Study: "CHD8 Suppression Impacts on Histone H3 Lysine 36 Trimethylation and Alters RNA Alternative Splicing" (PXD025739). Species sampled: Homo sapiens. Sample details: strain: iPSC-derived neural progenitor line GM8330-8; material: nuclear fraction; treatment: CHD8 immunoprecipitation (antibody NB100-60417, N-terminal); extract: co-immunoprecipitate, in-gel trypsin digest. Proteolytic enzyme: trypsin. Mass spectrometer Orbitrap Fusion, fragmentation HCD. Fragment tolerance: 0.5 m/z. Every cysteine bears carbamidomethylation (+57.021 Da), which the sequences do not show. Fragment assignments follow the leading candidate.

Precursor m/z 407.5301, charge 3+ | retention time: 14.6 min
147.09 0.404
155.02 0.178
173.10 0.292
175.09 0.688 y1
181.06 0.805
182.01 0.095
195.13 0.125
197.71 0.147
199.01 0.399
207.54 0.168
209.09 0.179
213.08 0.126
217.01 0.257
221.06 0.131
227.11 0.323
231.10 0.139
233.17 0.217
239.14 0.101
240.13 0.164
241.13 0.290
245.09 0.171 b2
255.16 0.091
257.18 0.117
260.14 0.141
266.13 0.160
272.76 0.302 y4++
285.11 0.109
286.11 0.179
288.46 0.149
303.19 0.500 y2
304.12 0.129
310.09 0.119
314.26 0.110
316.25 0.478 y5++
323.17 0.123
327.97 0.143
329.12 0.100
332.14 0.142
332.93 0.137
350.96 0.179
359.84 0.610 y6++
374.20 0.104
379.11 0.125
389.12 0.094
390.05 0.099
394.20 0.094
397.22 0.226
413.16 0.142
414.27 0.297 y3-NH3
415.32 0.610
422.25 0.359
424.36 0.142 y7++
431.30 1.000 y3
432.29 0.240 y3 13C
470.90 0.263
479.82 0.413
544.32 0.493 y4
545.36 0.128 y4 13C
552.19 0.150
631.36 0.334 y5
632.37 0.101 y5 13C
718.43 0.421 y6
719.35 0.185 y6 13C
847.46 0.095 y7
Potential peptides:
* EDEESSIQKR	99%
Mods: none
Formula: C48H81N15O22
Calculated monoisotopic mass: 1219.5681 Da
Mass error: +0.3 ppm
Matched intensity: 40%
Bond coverage: 8 of 9
From protein: Chromodomain-helicase-DNA-binding protein 8 (CHD8, Q9HCK8)
Protein positions: 565-574
Protein's organism: Homo sapiens
Measured neutral mass: 1219.568 Da
Stretches of unproven order: E1-D2